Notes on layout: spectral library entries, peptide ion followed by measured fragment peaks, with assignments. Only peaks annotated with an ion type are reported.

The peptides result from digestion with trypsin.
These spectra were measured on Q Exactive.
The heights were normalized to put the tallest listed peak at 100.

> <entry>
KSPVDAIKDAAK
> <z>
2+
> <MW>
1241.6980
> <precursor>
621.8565
129.102/100(y1-H2O) 130.087/9(y1-NH3) 147.113/16(y1) 198.123/7(b2-H2O)
199.107/4(b2-NH3) 201.124/5(y2-NH3) 216.133/7(b2) 218.150/5(y2)
289.187/7(y3) 312.156/7(internal PVD) 383.192/11(internal PVDA) 386.202/4(y4-H2O)
404.215/6(y4) 496.275/4(internal PVDAI) 514.295/11(y10^2) 532.310/8(y5)
645.389/4(y6) 716.433/7(y7) 831.461/19(y8) 930.531/5(y9)
1027.582/11(y10) 1114.603/5(y11)
Est. probability: 0.99

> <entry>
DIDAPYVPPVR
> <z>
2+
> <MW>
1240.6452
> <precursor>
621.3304
136.076/23(immonium Y) 141.102/10(internal AP-CO) 169.097/11(internal AP) 169.134/7(internal VP-CO)
175.119/18(y1) 195.113/6(internal PP) 197.129/19(internal VP) 201.123/100(a2)
229.118/40(b2) 233.128/20(internal PY-CO) 261.124/28(internal PY) 344.145/39(b3)
360.192/6(internal PYV) 451.267/29(y4-NH3) 468.293/75(y4) 567.363/17(y5)
730.427/13(y6) 827.478/70(y7) 898.515/12(y8) 1013.543/13(y9)
Est. probability: 0.99